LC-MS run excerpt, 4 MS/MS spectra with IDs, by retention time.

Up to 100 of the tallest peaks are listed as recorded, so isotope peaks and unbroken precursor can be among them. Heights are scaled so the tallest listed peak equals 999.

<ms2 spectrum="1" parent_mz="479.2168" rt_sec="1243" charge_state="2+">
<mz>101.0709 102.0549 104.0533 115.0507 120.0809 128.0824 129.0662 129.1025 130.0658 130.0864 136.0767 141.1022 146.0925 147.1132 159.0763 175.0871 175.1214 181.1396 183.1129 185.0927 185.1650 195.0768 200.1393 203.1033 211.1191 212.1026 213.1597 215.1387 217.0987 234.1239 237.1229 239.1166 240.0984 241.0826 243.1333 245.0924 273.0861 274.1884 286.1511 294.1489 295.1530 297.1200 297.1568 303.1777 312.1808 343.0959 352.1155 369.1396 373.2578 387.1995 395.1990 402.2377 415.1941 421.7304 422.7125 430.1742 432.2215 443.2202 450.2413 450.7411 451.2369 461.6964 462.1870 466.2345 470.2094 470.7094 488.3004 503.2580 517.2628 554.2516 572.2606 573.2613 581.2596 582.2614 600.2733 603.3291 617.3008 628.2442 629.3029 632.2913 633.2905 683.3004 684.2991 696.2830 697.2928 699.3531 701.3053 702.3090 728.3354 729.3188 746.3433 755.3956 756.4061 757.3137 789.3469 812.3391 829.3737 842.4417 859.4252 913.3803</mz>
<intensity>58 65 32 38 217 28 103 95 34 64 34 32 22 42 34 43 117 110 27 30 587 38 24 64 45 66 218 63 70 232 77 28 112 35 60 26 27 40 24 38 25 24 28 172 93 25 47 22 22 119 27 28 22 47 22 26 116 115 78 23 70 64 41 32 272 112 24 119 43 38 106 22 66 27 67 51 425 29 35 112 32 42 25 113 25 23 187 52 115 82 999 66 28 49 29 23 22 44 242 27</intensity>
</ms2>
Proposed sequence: QQEEMMR[Label:13C(6)]
Reliability: near certain
Modified residues: a heavy SILAC label on R7
Order taken from the database: none
Peak identities: parent-18^2 (470.2094) | y5 (701.3053) | y3 (443.2202) | parent-18^2 13C (470.7094) | b2-17 (240.0984) | y1 (181.1396) | y4 (572.2606) | y2 (312.1808) | immonium E (102.0549) | a1 (101.0709) | y5 13C (702.3090) | y5-18 (683.3004) | y4-18 (554.2516) | immonium M (104.0533) | b5-18 (628.2442) | b2-18 (239.1166) | y5-18 13C (684.2991) | y6-17 (812.3391) | b3-17 (369.1396) | y6 (829.3737) | y4 13C (573.2613)

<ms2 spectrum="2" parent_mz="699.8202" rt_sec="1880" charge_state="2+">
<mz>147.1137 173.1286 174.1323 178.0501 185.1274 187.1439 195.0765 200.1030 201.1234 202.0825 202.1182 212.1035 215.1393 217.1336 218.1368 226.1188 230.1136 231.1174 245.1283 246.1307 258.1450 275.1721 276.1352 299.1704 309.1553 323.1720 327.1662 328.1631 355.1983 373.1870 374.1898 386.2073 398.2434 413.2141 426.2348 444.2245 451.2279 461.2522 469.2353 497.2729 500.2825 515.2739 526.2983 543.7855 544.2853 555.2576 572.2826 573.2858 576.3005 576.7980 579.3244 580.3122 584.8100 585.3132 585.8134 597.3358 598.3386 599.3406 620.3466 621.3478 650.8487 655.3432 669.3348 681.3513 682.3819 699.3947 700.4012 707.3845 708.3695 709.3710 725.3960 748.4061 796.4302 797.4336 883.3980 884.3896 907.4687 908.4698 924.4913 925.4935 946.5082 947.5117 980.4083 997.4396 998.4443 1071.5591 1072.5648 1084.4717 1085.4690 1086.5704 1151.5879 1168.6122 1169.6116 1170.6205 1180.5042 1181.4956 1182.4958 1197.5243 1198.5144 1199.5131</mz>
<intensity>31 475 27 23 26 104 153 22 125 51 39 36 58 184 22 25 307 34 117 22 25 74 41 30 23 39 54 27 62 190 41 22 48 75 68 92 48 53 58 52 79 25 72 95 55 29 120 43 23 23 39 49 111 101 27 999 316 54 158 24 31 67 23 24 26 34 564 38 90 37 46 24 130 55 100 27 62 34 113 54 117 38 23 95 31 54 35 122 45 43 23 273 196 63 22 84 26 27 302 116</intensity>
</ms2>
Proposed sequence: TVNSNC[+125.0477]EINNR[+10.0083]
Reliability: very likely
Peak identities: a2 (173.1286) | y9 (1198.5144) | b2 (201.1234) | y8 (1084.4717) | y9 13C (1199.5131) | y6 (883.3980) | y7 (997.4396) | y9-17 (1181.4956) | y3 (413.2141) | y4 (526.2983) | y5 (655.3432) | y8 13C (1085.4690) | y7 13C (998.4443) | y2 (299.1704) | a2 13C (174.1323) | y1 (185.1274) | y9-17 13C (1182.4958) | y7-17 (980.4083) | y9-18 (1180.5042)

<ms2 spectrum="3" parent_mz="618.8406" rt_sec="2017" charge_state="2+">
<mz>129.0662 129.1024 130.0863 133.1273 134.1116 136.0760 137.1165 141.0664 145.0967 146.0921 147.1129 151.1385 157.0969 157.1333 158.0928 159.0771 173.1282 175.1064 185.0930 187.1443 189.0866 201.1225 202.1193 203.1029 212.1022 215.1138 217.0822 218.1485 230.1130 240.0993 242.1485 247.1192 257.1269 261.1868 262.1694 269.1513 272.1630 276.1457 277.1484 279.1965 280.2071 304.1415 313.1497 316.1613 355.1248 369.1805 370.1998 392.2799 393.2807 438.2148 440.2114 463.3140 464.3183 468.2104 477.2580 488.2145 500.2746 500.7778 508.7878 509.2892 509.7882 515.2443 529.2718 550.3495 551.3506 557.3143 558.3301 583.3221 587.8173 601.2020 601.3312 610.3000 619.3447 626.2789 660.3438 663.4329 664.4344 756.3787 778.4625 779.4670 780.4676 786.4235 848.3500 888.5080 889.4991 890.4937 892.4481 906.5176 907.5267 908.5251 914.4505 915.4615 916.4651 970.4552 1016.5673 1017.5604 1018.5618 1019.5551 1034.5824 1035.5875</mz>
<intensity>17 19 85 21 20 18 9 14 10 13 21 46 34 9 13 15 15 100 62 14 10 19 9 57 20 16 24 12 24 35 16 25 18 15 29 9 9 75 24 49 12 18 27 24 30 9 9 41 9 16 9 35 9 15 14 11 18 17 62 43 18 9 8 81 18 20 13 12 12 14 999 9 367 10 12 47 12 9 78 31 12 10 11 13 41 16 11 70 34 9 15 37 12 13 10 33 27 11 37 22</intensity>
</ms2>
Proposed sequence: TTQQDLSALQK[Label:2H(4)]
Reliability: near certain
Modified residues: a SILAC label on K11
Order taken from the database: none
Peak identities: a2 (175.1064) | y5 (550.3495) | y7 (778.4625) | y8 (906.5176) | b2-18 (185.0930) | y9-18^2 (508.7878) | b2 (203.1029) | y2 (279.1965) | y6 (663.4329) | y1 (151.1385) | y9-18^2 13C (509.2892) | y3 (392.2799) | y8-17 (889.4991) | y9 (1034.5824) | y4 (463.3140) | y8 13C (907.5267) | y9-17 (1017.5604) | y7 13C (779.4670) | y2-17 (262.1694) | b3-18 (313.1497) | y9-17 13C (1018.5618) | y9 13C (1035.5875) | y1-18 (133.1273) | y1-17 (134.1116) | y5 13C (551.3506) | y9-18^2 13C2 (509.7882) | y2-18 (261.1868) | y8-18 (888.5080) | y6 13C (664.4344) | y7 13C2 (780.4676) | y9-18 (1016.5673) | y3 13C (393.2807) | internal LSA (272.1630) | y4 13C (464.3183) | y8 13C2 (908.5251)

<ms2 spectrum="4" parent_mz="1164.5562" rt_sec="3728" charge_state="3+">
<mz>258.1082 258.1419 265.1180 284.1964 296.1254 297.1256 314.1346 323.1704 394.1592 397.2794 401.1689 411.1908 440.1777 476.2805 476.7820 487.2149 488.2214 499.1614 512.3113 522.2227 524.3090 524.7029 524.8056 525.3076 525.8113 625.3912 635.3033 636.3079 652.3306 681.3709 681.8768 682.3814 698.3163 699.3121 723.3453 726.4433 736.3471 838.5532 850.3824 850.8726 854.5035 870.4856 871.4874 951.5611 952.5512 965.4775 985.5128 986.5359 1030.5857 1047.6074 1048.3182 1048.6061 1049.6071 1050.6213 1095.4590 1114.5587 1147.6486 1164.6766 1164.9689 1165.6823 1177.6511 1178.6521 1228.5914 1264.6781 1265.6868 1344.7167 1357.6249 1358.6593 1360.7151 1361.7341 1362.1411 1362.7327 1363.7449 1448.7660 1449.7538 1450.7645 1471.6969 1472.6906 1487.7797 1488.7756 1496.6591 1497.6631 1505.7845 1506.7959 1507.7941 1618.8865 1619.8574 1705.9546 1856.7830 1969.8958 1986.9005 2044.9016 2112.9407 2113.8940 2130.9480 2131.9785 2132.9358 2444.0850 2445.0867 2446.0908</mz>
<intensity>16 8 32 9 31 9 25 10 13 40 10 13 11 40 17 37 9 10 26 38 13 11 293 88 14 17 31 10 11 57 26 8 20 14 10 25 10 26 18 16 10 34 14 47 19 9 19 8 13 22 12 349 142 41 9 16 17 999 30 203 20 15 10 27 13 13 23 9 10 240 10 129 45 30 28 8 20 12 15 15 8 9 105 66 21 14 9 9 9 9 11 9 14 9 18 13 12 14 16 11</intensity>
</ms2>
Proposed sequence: TYEQIK[+8.0142]VDENENC[+125.0477]SSLGSPSEPPQTLDLVR[+10.0083]
Reliability: very likely
Peak identities: y9 (1048.6061) | y9^2 (524.8056) | y12 (1361.7341) | y9 13C (1049.6071) | y12 13C (1362.7327) | y14 (1505.7845) | y9^2 13C (525.3076) | y14 13C (1506.7959) | y12^2 (681.3709) | y8 (951.5611) | y12 13C2 (1363.7449) | y8^2 (476.2805) | y3 (397.2794) | b4 (522.2227) | b7 (870.4856) | b2 (265.1180) | internal PSE-18 (296.1254) | b5 (635.3033) | y13 (1448.7660) | y11 (1264.6781) | y4 (512.3113) | y12^2 13C (681.8768) | internal PSE (314.1346) | y6 (726.4433) | b11 (1357.6249) | y14 13C2 (1507.7941) | b12 (1471.6969) | y10 (1177.6511) | b8 (985.5128) | b18 (2130.9480) | b13^2 (850.3824) | y8^2 13C (476.7820) | y5 (625.3912) | b21 13C (2445.0867) | internal EQ (258.1082) | b9 (1114.5587) | y10 13C (1178.6521) | y14-18 (1487.7797) | y14-18 13C (1488.7756) | y9^2 13C2 (525.8113) | b7 13C (871.4874) | y15 (1618.8865) | b21 (2444.0850) | b18-18 (2112.9407) | y12-17 (1344.7167) | internal PSEP (411.1908) | y9-18 (1030.5857) | b3 (394.1592) | y11 13C (1265.6868) | b12 13C (1472.6906) | b16 (1986.9005) | b21 13C2 (2446.0908) | internal PPQTLD (652.3306) | b5 13C (636.3079) | b12^2 (736.3471) | internal PPQ (323.1704) | internal SPSE (401.1689) | y7 (854.5035) | b10 (1228.5914) | y2 (284.1964) | b18-17 (2113.8940) | internal PSE-18 13C (297.1256) | b15-17 (1856.7830) | b16-17 (1969.8958) | y12^2 13C2 (682.3814)

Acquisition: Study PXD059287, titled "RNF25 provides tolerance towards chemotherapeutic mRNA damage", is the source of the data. The sample originates from Homo sapiens. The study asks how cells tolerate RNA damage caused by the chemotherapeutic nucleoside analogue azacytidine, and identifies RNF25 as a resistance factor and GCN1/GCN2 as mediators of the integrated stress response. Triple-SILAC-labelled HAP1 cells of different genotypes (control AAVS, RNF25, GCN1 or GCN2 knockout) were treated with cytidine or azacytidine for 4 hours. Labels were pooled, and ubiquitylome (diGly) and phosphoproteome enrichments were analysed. Experimental condition: strain: HAP1; material: cells; dose: 5 µM; time: 4 hours; extract: diGly (ubiquitin remnant) peptide enrichment. The protein sample was treated with trypsin for digestion. The mass spectrometer used was Q Exactive Plus, with HCD as the fragmentation method.